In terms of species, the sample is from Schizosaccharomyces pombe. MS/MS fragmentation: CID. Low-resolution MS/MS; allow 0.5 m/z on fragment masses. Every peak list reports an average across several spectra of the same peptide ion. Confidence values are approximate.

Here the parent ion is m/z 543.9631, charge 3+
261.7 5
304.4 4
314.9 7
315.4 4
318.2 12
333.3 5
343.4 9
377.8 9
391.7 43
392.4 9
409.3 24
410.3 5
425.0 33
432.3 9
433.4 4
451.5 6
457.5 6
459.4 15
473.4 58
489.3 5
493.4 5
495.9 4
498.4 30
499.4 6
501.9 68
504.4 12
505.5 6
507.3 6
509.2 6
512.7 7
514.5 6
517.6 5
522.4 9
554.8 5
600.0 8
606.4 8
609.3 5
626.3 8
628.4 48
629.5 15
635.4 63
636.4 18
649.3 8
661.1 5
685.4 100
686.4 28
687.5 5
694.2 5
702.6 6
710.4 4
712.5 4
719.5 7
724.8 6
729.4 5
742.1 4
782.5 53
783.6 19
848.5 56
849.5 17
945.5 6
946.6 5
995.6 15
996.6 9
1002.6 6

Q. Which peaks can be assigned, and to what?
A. 333.3 [y(3)], 432.3 [y(4)], 628.4 [y(6)], 685.4 [y(7)], 343.4 [y(7)^2+], 848.5 [y(8)], 425.0 [y(8)^2+], 995.6 [y(9)], 498.4 [y(9)^2+], 554.8 [y(10)^2+], 409.3 [b(3)], 522.4 [b(4)], 261.7 [b(4)^2+], 635.4 [b(5)], 318.2 [b(5)^2+], 782.5 [b(6)], 391.7 [b(6)^2+], 945.5 [b(7)], 473.4 [b(7)^2+], 1002.6 [b(8)], 501.9 [b(8)^2+], 600.0 [b(10)^2+], 649.3 [b(11)^2+], 504.4 [b(4)-H2O], 410.3 [b(3) isotope], 629.5 [y(6) isotope], 636.4 [b(5) isotope], 686.4 [y(7) isotope], 783.6 [b(6) isotope], 849.5 [y(8) isotope], 946.6 [b(7) isotope], 996.6 [y(9) isotope]

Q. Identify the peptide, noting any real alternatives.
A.
#1 RHDILFYGPVVADK [0.99]

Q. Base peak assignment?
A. It is y(7) at m/z 685.4: the last 7 residues (GPVVADK), charge 1+.

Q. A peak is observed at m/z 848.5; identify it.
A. Identity of m/z 848.5: y(8) - the last 8 residues (YGPVVADK), charge 1+.

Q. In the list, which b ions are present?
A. b3, b4, b5, b6, b7, b8, b10 and b11.